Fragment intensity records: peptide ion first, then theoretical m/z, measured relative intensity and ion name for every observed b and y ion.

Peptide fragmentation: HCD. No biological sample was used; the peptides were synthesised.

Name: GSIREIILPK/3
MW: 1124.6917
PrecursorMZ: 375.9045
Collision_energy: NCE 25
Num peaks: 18
145.061 120 b2
147.113 120 y1
179.128 20 y3++
207.627 20 b4++
235.670 40 y4++
244.166 999 y2
272.148 30 b5++
328.690 30 b6++
357.250 380 y3
414.246 50 b4
434.784 200 y7++
470.334 260 y4
491.326 629 y8++
534.842 80 y9++
543.289 240 b5
583.418 20 y5
656.373 270 b6
769.457 90 b7

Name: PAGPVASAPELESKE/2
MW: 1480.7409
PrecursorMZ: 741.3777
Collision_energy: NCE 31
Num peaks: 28
148.060 130 y1
169.097 549 b2
226.119 679 b3
276.155 400 y2
323.171 110 b4
363.187 729 y3
422.240 589 b5
492.230 270 y4
493.277 649 b6
580.309 210 b7
605.314 220 y5
628.822 300 y12++
651.346 430 b8
657.333 230 y13++
692.851 40 y14++
734.357 30 y6
748.399 20 b9
831.409 999 y7
877.441 190 b10
902.447 330 y8
989.479 719 y9
1060.516 679 y10
1119.568 230 b12
1159.584 140 y11
1206.600 110 b13
1256.637 200 y12
1313.658 370 y13
1384.695 140 y14

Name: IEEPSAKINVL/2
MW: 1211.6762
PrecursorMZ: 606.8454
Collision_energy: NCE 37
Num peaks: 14
132.102 140 y1
231.170 70 y2
243.134 999 b2
372.177 110 b3
421.261 90 y8++
586.392 90 y5
657.429 60 y6
744.461 90 y7
755.393 30 b7
841.514 250 y8
868.477 30 b8
970.557 40 y9
982.520 70 b9
1081.589 20 b10

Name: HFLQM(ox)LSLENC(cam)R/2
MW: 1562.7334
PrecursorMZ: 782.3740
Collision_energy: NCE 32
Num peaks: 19
175.119 100 y1
285.135 999 b2
335.150 30 y2
398.219 190 b3
449.193 130 y3
526.277 100 b4
578.235 100 y4
673.313 50 b5
691.319 120 y5
713.844 20 y11++
778.351 310 y6
873.429 20 b7
891.435 230 y7
986.513 20 b8
1038.471 130 y8
1115.555 20 b9
1166.529 130 y9
1279.613 300 y10
1426.682 100 y11

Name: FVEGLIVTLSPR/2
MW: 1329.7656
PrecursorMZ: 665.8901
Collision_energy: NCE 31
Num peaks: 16
175.119 40 y1
247.144 509 b2
272.172 120 y2
359.204 240 y3
376.187 100 b3
433.208 150 b4
472.288 150 y4
546.292 180 b5
573.336 529 y5
659.376 60 b6
672.404 979 y6
785.488 939 y7
898.572 160 y8
955.594 579 y9
1084.636 999 y10
1183.704 30 y11

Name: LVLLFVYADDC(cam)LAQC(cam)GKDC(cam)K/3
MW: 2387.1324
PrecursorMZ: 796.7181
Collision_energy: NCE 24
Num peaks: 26
213.160 380 b2
307.143 100 y2
326.244 410 b3
422.170 30 y3
439.328 120 b4
586.396 70 b5
607.287 10 y5
620.268 20 y10++
677.781 30 y11++
685.465 50 b6
735.294 70 y12++
767.317 30 y6
770.813 170 y13++
852.345 549 y14++
895.376 20 y7
901.879 490 y15++
966.413 40 y8
975.413 999 y16++
1031.955 420 y17++
1079.497 10 y9
1088.497 589 y18++
1138.031 20 y19++
1239.528 20 y10
1354.555 20 y11
1469.582 10 y12
1540.619 10 y13

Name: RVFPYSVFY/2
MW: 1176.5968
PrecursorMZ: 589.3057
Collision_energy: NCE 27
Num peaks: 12
182.081 260 y1
329.150 420 y2
375.700 30 b6++
403.245 70 b3
425.235 10 b7++
498.769 20 b8++
500.298 10 b4
663.361 50 b5
750.393 230 b6
775.366 20 y6
849.462 999 b7
996.530 310 b8

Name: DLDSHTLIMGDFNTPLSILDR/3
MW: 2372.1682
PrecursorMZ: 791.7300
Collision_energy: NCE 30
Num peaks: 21
175.119 160 y1
229.118 40 b2
290.146 70 y2
403.230 120 y3
407.245 170 y7++
457.769 20 y8++
516.314 60 y4
568.236 50 b5
603.346 300 y5
669.284 140 b6
716.430 150 y6
780.854 60 b14++
782.368 190 b7
813.483 999 y7
895.452 350 b8
914.531 140 y8
1026.492 110 b9
1028.573 130 y9
1083.514 50 b10
1198.541 210 b11
1345.609 40 b12